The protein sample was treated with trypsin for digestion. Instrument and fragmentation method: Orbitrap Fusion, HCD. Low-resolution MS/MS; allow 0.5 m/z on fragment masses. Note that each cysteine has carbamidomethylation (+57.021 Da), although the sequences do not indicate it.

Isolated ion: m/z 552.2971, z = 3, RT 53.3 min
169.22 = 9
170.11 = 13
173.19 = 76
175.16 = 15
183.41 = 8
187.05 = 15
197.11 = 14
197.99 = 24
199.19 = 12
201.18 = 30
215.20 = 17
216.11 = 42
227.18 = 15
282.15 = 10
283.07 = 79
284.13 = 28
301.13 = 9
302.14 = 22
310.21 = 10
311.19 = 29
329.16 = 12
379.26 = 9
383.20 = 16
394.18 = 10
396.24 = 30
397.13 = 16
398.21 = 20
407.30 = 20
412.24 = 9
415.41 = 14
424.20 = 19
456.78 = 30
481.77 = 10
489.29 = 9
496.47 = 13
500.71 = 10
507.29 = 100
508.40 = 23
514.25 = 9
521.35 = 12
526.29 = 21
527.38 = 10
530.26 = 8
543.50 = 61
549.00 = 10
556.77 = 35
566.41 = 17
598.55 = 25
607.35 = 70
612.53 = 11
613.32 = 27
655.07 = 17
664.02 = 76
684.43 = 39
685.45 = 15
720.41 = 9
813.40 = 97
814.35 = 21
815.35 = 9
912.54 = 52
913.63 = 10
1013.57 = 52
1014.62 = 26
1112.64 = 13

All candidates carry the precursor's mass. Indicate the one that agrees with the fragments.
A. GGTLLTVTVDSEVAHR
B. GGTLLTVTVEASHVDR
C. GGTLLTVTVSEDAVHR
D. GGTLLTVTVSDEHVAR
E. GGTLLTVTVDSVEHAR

B. Tally of matched b and y ions: 16 for A, 18 for B, 15 for C, 16 for D and 16 for E.

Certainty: very high, 99%
Matched peaks: 175.16 -> y1, 216.11 -> b3, 311.19 -> b4-H2O, 329.16 -> b4, 407.30 -> y7++, 456.78 -> y8++, 507.29 -> y9++, 526.29 -> y4, 527.38 -> y4 iso1, 543.50 -> b6, 556.77 -> y10++, 607.35 -> y11++, 613.32 -> y5, 655.07 -> y12-H2O++, 664.02 -> y12++, 684.43 -> y6, 685.45 -> y6 iso1, 720.41 -> y13++, 813.40 -> y7, 814.35 -> y7 iso1, 912.54 -> y8, 913.63 -> y8 iso1, 1013.57 -> y9, 1014.62 -> y9 iso1, 1112.64 -> y10